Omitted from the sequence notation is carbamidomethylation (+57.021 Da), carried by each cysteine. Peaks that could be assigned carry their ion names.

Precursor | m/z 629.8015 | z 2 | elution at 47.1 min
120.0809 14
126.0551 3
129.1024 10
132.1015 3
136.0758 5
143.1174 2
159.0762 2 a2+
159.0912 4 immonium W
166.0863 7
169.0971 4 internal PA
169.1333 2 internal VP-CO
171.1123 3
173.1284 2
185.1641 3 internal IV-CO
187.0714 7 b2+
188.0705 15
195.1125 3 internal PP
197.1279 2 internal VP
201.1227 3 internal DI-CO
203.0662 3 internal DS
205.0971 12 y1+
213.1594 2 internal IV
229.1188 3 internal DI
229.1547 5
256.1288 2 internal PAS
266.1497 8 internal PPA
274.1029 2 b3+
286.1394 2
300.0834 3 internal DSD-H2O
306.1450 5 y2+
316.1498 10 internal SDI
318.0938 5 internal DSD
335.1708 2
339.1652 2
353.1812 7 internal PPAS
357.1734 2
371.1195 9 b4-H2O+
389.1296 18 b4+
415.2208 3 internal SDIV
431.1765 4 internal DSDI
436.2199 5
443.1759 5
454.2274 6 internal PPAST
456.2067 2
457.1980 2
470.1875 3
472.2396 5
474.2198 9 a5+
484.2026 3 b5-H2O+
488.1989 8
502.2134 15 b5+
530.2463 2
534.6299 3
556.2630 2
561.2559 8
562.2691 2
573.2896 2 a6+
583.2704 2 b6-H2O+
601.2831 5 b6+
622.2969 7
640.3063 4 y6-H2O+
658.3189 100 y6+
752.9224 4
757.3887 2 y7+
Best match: ADSDIVPPASTW
Reliability: 0.99
PTMs: none; Theoretical neutral mass: 1257.5877 Da; Matched intensity: 67%; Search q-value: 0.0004; Protein match: Elongation factor 1-gamma (EEF1G, P26641); Precursor neutral mass: 1257.588 Da; Residues whose order the peaks leave open: A1-D2, P7-S10

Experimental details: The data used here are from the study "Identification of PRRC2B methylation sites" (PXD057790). Species sampled: Homo sapiens. The study asks whether arginines in the RG-rich regions of the human RNA-binding protein PRRC2B are methylated. HA-tagged PRRC2B was immunoprecipitated from transfected HEK 293T cells, digested with chymotrypsin and analysed by LC-MS/MS to map methylated arginines. Sample conditions: strain: HEK 293T; extract: chymotrypsin digest. Digestion of the proteins employed chymotrypsin. Run on Q Exactive, fragmented with HCD.